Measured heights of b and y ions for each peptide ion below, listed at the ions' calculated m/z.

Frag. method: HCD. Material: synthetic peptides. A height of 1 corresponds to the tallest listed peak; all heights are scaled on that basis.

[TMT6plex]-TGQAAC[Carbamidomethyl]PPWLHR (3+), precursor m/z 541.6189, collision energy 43
516.298   1.00 "b3" | 587.335   0.89 "b4" | 708.394   0.40 "y5" | 658.372   0.35 "b5" | 175.119   0.32 "y1" |
805.447   0.30 "y6" | 388.239   0.18 "b2" | 611.341   0.18 "y4" | 425.262   0.16 "y3" | 354.701   0.14 "y5^2" |
312.178   0.12 "y2" | 331.218   0.10 "b1" | 403.227   0.07 "y6^2" | 818.403   0.05 "b6" | 965.477   0.04 "y7"

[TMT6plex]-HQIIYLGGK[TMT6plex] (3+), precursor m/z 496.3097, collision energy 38
490.319   1.00 "y3" | 248.147   0.68 "b2^2" | 304.690   0.65 "b3^2" | 495.288   0.54 "b2" | 608.372   0.38 "b3" |
367.229   0.27 "b1" | 603.403   0.25 "y4" | 361.232   0.24 "b4^2" | 433.297   0.19 "y2" | 721.456   0.17 "b4" |
766.466   0.15 "y5" | 376.276   0.10 "y1" | 884.519   0.05 "b5" | 879.550   0.02 "y6" | 217.152   0.01 "y2^2" |
302.205   0.01 "y4^2" | 442.763   0.01 "b5^2"

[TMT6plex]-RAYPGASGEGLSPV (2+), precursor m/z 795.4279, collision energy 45
215.139   1.00 "y2" | 559.793   0.23 "b9^2" | 588.304   0.20 "b10^2" | 386.271   0.15 "b1" | 1175.601   0.15 "b10" |
495.272   0.14 "b8^2" | 1118.579   0.14 "b9" | 466.761   0.10 "b7^2" | 620.372   0.08 "b3" | 302.171   0.07 "y3" |
457.308   0.07 "b2" | 989.537   0.07 "b8" | 774.446   0.06 "b5" | 845.483   0.05 "b6" | 932.515   0.04 "b7" |
118.086   0.01 "y1" | 472.277   0.01 "y5"

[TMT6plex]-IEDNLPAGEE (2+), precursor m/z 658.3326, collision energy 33
814.451   1.00 "b5" | 701.367   0.67 "b4" | 502.214   0.47 "y5" | 148.060   0.18 "y1" | 587.324   0.18 "b3" |
982.541   0.14 "b7" | 334.124   0.07 "y3" | 1039.562   0.07 "b8" | 343.254   0.06 "b1" | 472.297   0.04 "b2" |
277.103   0.03 "y2" | 405.162   0.03 "y4" | 911.504   0.03 "b6" | 1168.605   0.02 "b9" | 615.298   0.01 "y6"

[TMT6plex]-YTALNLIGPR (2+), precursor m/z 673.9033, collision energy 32
954.573   1.00 "y9" | 792.445   0.94 "b5" | 905.529   0.84 "b6" | 393.234   0.65 "b1" | 1018.613   0.59 "b7" |
853.525   0.33 "y8" | 565.318   0.32 "b3" | 678.402   0.30 "b4" | 1075.635   0.29 "b8" | 494.281   0.25 "b2" |
329.193   0.24 "y3" | 782.488   0.21 "y7" | 669.404   0.19 "y6" | 175.119   0.18 "y1" | 272.172   0.11 "y2" |
442.277   0.10 "y4" | 555.361   0.09 "y5"

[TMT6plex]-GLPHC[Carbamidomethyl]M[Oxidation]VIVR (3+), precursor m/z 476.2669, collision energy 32
400.276   1.00 "b2" | 317.697   0.39 "b4^2" | 397.713   0.30 "b5^2" | 634.387   0.30 "b4" | 497.328   0.27 "b3" |
486.340   0.26 "y4" | 793.406   0.24 "y6" | 175.119   0.21 "y1" | 471.230   0.16 "b6^2" | 387.271   0.15 "y3" |
520.765   0.14 "b7^2" | 633.375   0.14 "y5" | 397.207   0.10 "y6^2" | 794.418   0.10 "b5" | 514.262   0.09 "y8^2" |
577.307   0.07 "b8^2" | 274.187   0.06 "y2" | 287.192   0.05 "b1" | 465.736   0.03 "y7^2" | 930.465   0.03 "y7" |
317.191   0.02 "y5^2" | 626.841   0.02 "b9^2" | 1027.518   0.01 "y8"

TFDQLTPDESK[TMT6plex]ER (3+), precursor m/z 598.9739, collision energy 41
175.119   1.00 "y1" | 545.291   0.76 "y7^2" | 439.251   0.65 "y5^2" | 1089.574   0.54 "y7" | 595.814   0.30 "y8^2" |
249.123   0.26 "b2" | 877.494   0.17 "y5" | 374.729   0.15 "y4^2" | 652.356   0.15 "y9^2" | 748.451   0.13 "y4" |
364.150   0.11 "b3" | 496.764   0.11 "y6^2" | 716.386   0.11 "y10^2" | 1190.621   0.11 "y8" | 773.899   0.09 "y11^2" |
992.521   0.09 "y6" | 331.213   0.07 "y3^2" | 803.393   0.04 "b7" | 810.901   0.04 "b12^2"